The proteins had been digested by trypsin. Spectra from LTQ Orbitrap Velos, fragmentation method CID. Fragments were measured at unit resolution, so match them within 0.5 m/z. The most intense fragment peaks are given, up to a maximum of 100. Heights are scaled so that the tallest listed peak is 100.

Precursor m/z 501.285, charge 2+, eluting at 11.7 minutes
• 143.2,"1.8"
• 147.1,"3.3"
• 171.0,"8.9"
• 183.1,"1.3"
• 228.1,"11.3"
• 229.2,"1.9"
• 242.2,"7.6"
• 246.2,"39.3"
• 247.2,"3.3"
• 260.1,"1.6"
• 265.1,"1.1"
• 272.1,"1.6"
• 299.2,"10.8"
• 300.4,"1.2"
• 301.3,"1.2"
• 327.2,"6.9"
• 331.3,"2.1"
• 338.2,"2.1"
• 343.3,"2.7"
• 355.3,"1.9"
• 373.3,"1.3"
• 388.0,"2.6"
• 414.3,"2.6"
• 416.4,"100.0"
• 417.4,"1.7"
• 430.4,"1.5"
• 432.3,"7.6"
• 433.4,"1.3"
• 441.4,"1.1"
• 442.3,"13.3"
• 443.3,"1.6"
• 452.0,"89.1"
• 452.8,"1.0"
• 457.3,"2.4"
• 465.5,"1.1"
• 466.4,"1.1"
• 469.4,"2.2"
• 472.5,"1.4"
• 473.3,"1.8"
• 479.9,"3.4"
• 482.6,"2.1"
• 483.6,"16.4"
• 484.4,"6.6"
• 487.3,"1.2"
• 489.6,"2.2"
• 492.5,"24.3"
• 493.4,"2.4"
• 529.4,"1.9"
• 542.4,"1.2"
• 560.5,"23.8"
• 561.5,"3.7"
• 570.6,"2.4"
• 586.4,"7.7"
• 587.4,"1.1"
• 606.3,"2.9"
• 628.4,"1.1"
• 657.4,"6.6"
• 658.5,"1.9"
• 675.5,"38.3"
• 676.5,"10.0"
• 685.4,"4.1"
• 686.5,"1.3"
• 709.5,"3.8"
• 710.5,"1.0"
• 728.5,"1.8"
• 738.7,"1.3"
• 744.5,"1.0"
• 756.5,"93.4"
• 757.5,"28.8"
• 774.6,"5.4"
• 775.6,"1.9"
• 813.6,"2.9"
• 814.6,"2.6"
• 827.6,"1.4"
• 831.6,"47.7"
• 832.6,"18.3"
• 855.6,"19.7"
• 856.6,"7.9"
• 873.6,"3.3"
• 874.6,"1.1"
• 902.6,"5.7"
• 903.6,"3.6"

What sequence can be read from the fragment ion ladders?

Precursor at m/z 501.285 and 2+, hence neutral mass 1000.555 Da.

y series read C-terminus first; origin at water plus a proton (19.018):
y1 147.1: +128.1 = K/Q
y2 246.2: +99.1 = V
y 432.3: +186.1 = a gap consistent with W, or A + D, or E + G, or S + V
y 560.5: +128.2 = K/Q
y 675.5: +115.0 = D
y 774.6: +99.1 = V
y 831.6: +57.0 = G
y 902.6: +71.0 = A
MH+ - last y ion: 99.0 = V

b series read N-terminus first; origin at a proton (1.007):
b2 171.0: +170.0 = a gap consistent with A + V, or G + L/I
b3 228.1: +57.1 = G
b4 327.2: +99.1 = V
b5 442.3: +115.1 = D
b 756.5: +314.2 = a gap consistent with K/Q + W
b 855.6: +99.1 = V
Last b -> MH+ - H2O (whole peptide): 128.0 = K/Q

Result: VAGVD(K/Q)[gap 186.1]V(K/Q), incomplete where a mass is shown.

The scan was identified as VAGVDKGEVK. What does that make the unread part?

186.1 Da is GE, whose residues add up to 186.064.
The peptide's calculated mass is 1000.555 Da.

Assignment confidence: high
Annotated peaks:
y1	147.1
b2	171.0
b3	228.1
y2	246.2
a4	299.2
b4	327.2
y6^2	338.2
y7^2	388.0
y8^2	416.4
y4	432.3
y4 iso1	433.4
b5	442.3
b5 iso1	443.3
y9^2	452.0
parent-H2O^2	492.5
y5	560.5
y5 iso1	561.5
y6-H2O	657.4
y6-H2O iso1	658.5
y6	675.5
y6 iso1	676.5
b8	756.5
y7	774.6
y7 iso1	775.6
y8-H2O	813.6
y8	831.6
y8 iso1	832.6
b9	855.6
b9 iso1	856.6
y9	902.6
y9 iso1	903.6